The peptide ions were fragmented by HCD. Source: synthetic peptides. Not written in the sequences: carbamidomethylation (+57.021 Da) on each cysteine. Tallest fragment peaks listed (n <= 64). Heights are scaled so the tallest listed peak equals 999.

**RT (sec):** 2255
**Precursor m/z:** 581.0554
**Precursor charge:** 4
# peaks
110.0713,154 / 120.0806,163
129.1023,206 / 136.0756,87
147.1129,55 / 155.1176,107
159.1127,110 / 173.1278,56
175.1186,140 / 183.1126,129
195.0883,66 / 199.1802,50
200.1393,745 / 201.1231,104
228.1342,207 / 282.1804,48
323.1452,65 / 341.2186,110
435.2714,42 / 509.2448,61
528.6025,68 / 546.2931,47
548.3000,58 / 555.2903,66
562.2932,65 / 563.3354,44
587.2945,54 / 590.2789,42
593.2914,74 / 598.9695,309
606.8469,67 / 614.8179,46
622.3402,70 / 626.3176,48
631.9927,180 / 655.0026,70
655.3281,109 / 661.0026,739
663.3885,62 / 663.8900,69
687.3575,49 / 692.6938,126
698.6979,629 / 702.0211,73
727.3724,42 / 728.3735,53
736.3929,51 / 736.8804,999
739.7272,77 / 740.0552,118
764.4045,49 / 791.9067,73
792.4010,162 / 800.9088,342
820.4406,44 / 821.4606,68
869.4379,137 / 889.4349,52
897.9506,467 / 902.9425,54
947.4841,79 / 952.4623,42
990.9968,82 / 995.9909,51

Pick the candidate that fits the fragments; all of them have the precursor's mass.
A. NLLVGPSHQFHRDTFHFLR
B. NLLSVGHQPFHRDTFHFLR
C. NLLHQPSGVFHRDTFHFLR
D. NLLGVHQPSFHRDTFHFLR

Option B.

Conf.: 99%
Marked peaks:
* 110.0713 = Imm-H
* 120.0806 = Imm-F
* 173.1278 = int(LS-CO)
* 175.1186 = y(1)
* 183.1126 = int(LS-H2O)
* 195.0883 = int(GH)
* 200.1393 = a(2)
* 201.1231 = int(LS)
* 228.1342 = b(2)
* 323.1452 = int(GHQ)
* 341.2186 = b(3)
* 435.2714 = y(3)
* 546.2931 = y(8)++
* 598.9695 = y(14)+++
* 614.8179 = y(9)++
* 631.9927 = y(15)+++
* 661.0026 = y(16)+++
* 698.6979 = y(17)+++
* 728.3735 = y(11)-NH3++
* 736.3929 = y(18)+++
* 736.8804 = y(11)++
* 791.9067 = y(12)-H2O++
* 792.4010 = y(12)-NH3++
* 800.9088 = y(12)++
* 820.4406 = y(6)
* 869.4379 = y(13)++
* 889.4349 = y(14)-NH3++
* 897.9506 = y(14)++
* 947.4841 = y(15)++
* 990.9968 = y(16)++